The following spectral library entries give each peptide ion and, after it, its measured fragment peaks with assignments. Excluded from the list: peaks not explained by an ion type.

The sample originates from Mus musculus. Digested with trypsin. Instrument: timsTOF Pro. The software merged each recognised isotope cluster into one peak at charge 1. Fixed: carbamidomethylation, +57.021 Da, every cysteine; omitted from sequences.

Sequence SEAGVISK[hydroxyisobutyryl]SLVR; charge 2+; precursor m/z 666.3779
1331.753[88.1] = parent
1139.627[1.6] = b11-H2O
1115.679[35.8] = y10
1044.645[28.4] = y9
987.631[6.8] = y8
969.624[2.1] = y8-H2O
927.460[1.3] = b9-H2O
888.548[100.0] = y7
870.535[4.6] = y7-H2O
858.462[8.8] = b8
840.435[4.6] = b8-H2O
775.465[73.7] = y6
688.435[17.3] = y5
644.327[8.2] = b7
626.306[3.6] = b7-H2O
522.816[3.7] = y9++
474.301[7.8] = y4
444.207[14.6] = b5
426.201[9.2] = b5-H2O
387.274[1.5] = y3
345.142[3.3] = b4
Confidence: 90%